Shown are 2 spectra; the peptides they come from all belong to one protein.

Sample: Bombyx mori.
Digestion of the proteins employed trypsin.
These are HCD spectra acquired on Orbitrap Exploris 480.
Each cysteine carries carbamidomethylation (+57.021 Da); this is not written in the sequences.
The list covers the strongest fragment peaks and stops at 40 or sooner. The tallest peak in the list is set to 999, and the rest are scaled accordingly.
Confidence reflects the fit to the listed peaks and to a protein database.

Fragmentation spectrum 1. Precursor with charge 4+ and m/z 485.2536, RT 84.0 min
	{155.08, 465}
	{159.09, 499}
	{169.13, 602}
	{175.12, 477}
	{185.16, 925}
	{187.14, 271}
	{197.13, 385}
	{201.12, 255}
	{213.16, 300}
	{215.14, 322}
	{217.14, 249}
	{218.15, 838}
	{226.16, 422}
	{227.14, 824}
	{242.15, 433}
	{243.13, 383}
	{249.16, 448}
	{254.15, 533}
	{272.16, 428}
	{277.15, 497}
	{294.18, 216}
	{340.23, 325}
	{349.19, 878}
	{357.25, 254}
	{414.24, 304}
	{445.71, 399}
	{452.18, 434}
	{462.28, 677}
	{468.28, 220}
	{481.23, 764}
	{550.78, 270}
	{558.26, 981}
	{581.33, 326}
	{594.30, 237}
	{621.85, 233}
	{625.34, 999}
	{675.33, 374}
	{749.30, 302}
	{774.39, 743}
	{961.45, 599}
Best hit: LVHWCHGAPGVVYLMAK [confident, 99%]
Peak annotations: y2+ at 218.15 | y3+ at 349.19 | y4+ at 462.28 | y5+ at 625.34 | b2+ at 213.16 | b7++ at 445.71 | b8+ at 961.45 | b8++ at 481.23 | b10++ at 558.26 | y2-NH3+ at 201.12 | a2+ at 185.16 | int(PG) at 155.08 | int(YL-CO) at 249.16 | int(PGV) at 254.15 | int(YL) at 277.15 | imm. W at 159.09

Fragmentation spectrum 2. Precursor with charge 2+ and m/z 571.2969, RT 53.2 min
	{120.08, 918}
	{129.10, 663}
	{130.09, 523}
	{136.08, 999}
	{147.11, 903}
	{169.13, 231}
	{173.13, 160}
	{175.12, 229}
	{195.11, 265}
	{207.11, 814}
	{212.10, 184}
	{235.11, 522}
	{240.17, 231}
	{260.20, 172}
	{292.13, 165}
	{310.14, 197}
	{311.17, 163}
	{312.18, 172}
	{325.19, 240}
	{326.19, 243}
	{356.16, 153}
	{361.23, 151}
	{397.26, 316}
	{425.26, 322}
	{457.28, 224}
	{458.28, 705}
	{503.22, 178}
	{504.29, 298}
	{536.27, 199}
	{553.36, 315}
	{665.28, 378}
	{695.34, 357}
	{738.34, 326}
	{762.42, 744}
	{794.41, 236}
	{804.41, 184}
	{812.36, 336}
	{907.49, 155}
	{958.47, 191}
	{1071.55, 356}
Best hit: AYLVYQEQK [confident, 99%]
Peak annotations: y1+ at 147.11 | y5+ at 695.34 | y6+ at 794.41 | y7+ at 907.49 | b2+ at 235.11 | y1-H2O+ at 129.10 | y1-NH3+ at 130.09 | a2+ at 207.11 | imm. Y at 136.08

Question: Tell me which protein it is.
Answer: LanC-like protein 3 homolog (A0A8R1WHK4).

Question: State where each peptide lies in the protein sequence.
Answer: LVHWCHGAPGVVYLMAK (272-288), AYLVYQEQK (289-297).

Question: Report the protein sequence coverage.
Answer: Of the 404 residues in the protein, the peptides cover 26, or 6%.